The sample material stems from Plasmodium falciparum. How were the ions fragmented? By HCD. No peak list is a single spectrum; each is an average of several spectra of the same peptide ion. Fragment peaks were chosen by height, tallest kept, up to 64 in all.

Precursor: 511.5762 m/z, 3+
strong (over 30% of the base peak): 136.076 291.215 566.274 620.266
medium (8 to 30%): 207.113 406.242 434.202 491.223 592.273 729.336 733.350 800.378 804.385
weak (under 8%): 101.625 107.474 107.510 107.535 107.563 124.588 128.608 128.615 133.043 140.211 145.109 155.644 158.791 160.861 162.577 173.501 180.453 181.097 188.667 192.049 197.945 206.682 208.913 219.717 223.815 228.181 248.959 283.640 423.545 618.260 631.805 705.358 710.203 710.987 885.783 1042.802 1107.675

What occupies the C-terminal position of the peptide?
The residue is lysine (K).

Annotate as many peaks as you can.
immonium C(cam) (133.043), immonium Y (136.076), whole tag (145.109), y3(2+) (283.640), y1 (291.215), y2 (406.242), b3 (434.202), b4 (491.223), y3 (566.274), a5 (592.273), b5 (620.266), a6 (705.358), y4 (729.336), b6 (733.350), y5 (800.378), b7 (804.385)

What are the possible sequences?
[iTRAQ4plex]-SSDGEIAYC[Carbamidomethyl]DK[iTRAQ4plex], secure

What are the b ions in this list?
b3, b4, b5, b6 and b7.